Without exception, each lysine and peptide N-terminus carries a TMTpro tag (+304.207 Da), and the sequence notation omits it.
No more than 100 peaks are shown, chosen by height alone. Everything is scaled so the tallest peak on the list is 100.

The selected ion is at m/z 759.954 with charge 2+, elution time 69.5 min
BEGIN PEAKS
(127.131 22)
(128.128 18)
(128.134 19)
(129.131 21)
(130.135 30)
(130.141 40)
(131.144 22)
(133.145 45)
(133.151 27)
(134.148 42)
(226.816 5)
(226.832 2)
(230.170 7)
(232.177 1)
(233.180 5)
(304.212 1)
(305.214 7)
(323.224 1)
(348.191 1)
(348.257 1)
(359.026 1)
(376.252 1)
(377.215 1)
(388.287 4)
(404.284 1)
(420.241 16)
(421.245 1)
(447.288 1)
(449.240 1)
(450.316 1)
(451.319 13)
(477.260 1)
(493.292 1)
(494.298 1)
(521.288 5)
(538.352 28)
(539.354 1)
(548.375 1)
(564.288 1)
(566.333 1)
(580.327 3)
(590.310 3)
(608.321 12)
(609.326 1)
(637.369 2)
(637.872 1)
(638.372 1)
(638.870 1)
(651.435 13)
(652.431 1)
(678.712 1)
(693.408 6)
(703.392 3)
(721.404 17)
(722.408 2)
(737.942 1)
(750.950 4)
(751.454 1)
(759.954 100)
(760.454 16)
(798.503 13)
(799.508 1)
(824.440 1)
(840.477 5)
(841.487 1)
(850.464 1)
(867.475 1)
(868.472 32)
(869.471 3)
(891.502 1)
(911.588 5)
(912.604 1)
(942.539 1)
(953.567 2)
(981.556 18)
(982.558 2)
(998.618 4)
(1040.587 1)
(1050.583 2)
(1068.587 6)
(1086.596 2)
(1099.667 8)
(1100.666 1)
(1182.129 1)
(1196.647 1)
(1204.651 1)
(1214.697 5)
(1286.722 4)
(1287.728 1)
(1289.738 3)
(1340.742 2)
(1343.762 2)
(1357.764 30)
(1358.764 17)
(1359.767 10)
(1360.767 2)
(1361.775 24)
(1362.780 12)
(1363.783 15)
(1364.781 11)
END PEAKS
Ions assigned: 127.13: reporter ion | 128.13: reporter ion | 128.13: reporter ion | 129.13: reporter ion | 130.14: reporter ion | 130.14: reporter ion | 131.14: reporter ion | 133.15: reporter ion | 133.15: reporter ion | 134.15: reporter ion | 305.21: tag ion | 348.19: int SLF | 420.24: b1 | 421.25: b1 iso1 | 447.29: y5-18^2 | 449.24: int TSLF | 451.32: y1 | 493.29: a2 | 494.30: a2 iso1 | 521.29: b2 | 538.35: y2 | 539.35: y2 iso1 | 580.33: a3 | 590.31: b3-18 | 608.32: b3 | 609.33: b3 iso1 | 651.44: y3 | 693.41: a4 | 703.39: b4-18 | 721.40: b4 | 722.41: b4 iso1 | 750.95: prec-18^2 | 751.45: prec-18^2 iso1 | 759.95: prec^2 | 760.45: prec^2 iso1 | 798.50: y4 | 799.51: y4 iso1 | 840.48: a5 | 841.49: a5 iso1 | 850.46: b5-18 | 868.47: b5 | 869.47: b5 iso1 | 911.59: y5 | 953.57: a6 | 981.56: b6 | 982.56: b6 iso1 | 998.62: y6 | 1040.59: a7 | 1050.58: b7-18 | 1068.59: b7 | 1099.67: y7 | 1100.67: y7 iso1
What it could be:
- DTSLFISK (confident)
Calculated mass: 1517.8950 Da | Intensity explained: 78% | Backbone bonds with an ion: 7 of 7 | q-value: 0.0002 | Taxon: Bdellovibrio bacteriovorus | Neutral mass: 1517.893 Da | Residues whose order the peaks leave open: none

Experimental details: Species of origin: Bdellovibrio bacteriovorus HD100. Sample conditions: strain: HD100 and K-12 MG1655; material: cell pellet; genotype: wild type; medium: Ca/HEPES buffer. Enzymatic digestion was performed using trypsin. The data come from Orbitrap Fusion Lumos.